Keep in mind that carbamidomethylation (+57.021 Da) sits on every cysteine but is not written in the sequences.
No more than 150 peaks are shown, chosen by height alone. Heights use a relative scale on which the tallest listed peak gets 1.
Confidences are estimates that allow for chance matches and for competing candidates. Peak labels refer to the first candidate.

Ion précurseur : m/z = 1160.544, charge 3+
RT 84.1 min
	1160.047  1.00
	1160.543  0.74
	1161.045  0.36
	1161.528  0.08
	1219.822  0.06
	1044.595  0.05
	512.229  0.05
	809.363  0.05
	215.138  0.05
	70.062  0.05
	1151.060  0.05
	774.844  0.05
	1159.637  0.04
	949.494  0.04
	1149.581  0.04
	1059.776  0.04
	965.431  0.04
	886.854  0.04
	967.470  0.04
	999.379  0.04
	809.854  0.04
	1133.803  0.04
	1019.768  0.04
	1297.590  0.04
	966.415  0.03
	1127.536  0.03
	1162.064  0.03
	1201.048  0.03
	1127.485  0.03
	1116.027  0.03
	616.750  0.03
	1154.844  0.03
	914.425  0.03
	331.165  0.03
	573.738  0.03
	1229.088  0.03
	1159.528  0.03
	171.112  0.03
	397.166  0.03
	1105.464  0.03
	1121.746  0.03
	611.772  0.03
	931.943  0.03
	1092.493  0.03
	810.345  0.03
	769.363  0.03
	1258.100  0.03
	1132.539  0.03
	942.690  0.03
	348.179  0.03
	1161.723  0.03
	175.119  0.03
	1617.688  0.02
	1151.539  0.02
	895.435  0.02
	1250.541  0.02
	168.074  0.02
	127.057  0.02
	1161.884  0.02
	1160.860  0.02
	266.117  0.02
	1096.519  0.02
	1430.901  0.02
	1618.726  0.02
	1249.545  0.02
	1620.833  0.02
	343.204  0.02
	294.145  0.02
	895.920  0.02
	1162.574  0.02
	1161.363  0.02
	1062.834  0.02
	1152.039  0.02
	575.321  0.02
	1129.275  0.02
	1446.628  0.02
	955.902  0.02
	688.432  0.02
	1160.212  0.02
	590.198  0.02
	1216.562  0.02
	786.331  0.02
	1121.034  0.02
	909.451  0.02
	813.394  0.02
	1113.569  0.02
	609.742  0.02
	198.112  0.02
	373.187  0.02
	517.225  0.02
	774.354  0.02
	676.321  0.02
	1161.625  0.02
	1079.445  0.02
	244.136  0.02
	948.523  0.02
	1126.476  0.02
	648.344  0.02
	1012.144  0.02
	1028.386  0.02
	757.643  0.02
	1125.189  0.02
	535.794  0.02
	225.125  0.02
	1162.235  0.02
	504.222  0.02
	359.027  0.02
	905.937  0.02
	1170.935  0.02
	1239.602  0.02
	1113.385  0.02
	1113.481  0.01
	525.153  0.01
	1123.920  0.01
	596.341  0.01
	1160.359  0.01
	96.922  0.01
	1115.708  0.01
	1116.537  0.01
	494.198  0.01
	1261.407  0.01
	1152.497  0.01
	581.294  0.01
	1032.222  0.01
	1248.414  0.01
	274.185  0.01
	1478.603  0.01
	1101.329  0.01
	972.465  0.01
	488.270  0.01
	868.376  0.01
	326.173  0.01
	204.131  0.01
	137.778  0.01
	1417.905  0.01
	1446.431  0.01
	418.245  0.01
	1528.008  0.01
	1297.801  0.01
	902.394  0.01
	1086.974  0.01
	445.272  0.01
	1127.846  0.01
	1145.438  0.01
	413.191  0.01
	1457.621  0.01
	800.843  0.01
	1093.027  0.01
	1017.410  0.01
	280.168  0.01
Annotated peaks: 204.13 y2 +GK, 1126.48 y10, 769.36 y14++, 931.94 y17++ +PID, 967.47 y18++ +A, 1116.03 y21++ +PEA, 1229.09 y23++ +PE, 966.42 b10, 512.23 b11++ +G, 1249.55 b13 +PE, 1617.69 b17, 809.36 b17++, 914.43 b19++ +PI, 1092.49 b22++ +DLQ, 1121.03 b23++ +G, 331.17 y4-NH3, 611.77 y11-NH3++, 616.75 b13-NH3++, 1457.62 b15-H2O, 800.84 b17-NH3++, 1154.84 precursor-NH3+++, 1116.54 y21++ iso1, 1250.54 b13 iso1
Likeliest peptide: VHGADSGDNLGPEPEAAPIDLQGLGWENEYGSGK (90%)
Modified residues: none | Calculated monoisotopic mass: 3478.5913 Da | Share of listed intensity explained: 11% | Bonds covered: 11 of 33 | Source protein: Catalase-peroxidase (perA, I3R5Q4) | Protein's organism: Haloferax mediterranei | Neutral mass: 3478.610 Da

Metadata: Taxonomy: Haloferax mediterranei ATCC 33500. Conditions of this sample: strain: R-4 (ATCC 33500); material: membrane fraction (detergent micelles); genotype: wild type; treatment: anaerobic with 50 mM nitrate (denitrifying); time: 6 days anaerobic incubation; medium: 20% salt water with 0.5% yeast extract; extract: Triton X-100 solubilised membrane proteins; method: reversed-phase peptide LC, positive ESI QTOF, Auto MS/MS. Enzyme: trypsin. Fragmentation | CID.